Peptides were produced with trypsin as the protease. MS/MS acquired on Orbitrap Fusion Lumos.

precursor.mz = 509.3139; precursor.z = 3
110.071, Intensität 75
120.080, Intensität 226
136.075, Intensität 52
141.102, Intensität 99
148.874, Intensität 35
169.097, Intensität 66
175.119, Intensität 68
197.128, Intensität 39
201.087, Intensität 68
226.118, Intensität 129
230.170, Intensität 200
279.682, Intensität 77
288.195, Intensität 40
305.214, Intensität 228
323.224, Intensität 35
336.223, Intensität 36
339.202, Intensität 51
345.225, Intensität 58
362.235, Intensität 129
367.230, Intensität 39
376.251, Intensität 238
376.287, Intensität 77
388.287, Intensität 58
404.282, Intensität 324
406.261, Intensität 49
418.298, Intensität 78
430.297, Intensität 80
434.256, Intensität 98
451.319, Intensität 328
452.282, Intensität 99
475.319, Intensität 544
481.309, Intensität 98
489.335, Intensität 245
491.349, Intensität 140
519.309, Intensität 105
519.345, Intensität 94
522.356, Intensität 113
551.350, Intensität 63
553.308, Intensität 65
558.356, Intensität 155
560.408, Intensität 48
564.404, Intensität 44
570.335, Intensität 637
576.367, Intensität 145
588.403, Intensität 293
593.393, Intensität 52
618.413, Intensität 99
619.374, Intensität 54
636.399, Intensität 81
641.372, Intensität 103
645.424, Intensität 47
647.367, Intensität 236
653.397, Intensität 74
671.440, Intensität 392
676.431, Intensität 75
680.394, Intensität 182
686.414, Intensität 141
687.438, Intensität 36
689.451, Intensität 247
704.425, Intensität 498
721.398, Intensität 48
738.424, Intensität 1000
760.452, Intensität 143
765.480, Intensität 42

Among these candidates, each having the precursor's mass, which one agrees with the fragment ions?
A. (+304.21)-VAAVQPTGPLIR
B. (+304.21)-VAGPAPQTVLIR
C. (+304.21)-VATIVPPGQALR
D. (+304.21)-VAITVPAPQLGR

Answer: D
b and y ion matches: 4 for A, 3 for B, 7 for C and 9 for D.

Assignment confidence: strong, 90%
Peaks accounted for: 141.102 [internal PA-CO], 169.097 [internal PA], 175.119 [y1], 197.128 [internal VP], 226.118 [internal PQ], 305.214 [whole tag], 339.202 [internal PQL], 345.225 [y3], 376.287 [a1], 404.282 [b1], 475.319 [b2], 553.308 [y5-NH3], 560.408 [a3], 570.335 [y5], 588.403 [b3], 641.372 [y6], 671.440 [b4-H2O], 689.451 [b4], 721.398 [y7-NH3], 738.424 [y7]